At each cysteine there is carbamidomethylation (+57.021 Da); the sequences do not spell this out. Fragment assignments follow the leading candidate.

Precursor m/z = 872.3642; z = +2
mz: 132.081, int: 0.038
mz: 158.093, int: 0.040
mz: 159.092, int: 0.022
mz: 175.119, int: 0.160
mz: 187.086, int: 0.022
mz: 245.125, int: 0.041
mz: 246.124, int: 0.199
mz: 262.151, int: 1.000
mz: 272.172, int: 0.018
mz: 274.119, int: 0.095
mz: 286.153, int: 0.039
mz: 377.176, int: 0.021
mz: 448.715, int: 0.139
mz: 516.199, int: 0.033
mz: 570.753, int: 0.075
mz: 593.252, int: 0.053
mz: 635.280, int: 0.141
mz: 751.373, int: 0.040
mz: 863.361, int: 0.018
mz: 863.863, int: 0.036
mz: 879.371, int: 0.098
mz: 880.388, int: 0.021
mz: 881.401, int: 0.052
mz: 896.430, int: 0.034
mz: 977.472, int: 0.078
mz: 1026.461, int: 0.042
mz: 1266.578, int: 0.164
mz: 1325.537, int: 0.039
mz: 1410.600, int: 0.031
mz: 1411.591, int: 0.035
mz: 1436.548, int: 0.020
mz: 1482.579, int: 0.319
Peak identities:
- 158.093: y1-NH3
- 159.092: immonium W
- 175.119: y1
- 245.125: y2-NH3
- 246.124: a2
- 262.151: y2
- 274.119: b2
- 377.176: y3
- 448.715: y7++
- 570.753: y9++
- 593.252: y5
- 863.361: p-H2O++
- 863.863: p-H2O++ isotope
- 896.430: y7
- 1325.537: y11-NH3
- 1482.579: b12
Proposed peptides:
* SWQSDEDFRSEDSR: 99%
Mods: none
Precursor mass error: +0.4 ppm
Bond coverage: 7 of 13

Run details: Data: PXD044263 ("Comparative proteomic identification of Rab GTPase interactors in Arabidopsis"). The sample derives from Arabidopsis thaliana. The study sought candidate interactors of post-Golgi Rab GTPases in Arabidopsis roots. GFP-tagged RAB-A5c, RAB-A2a and RAB-G3f were pulled down with anti-GFP beads from crosslinked microsomes, with untagged wild-type Col-0 plants as control, about three replicates per line. Interactor lists were ranked by comparing the proteomes. Recorded for this sample: strain: Col-0; material: roots; treatment: naphthyl acetic acid; dose: 5 µM; time: 3 days after treatment (17 days growth); medium: 0.3x Murashige and Skoog, 1% sucrose, liquid; extract: anti-GFP co-immunoprecipitation of crosslinked microsomes. Protease for the digest: trypsin. MS/MS acquired on Q Exactive.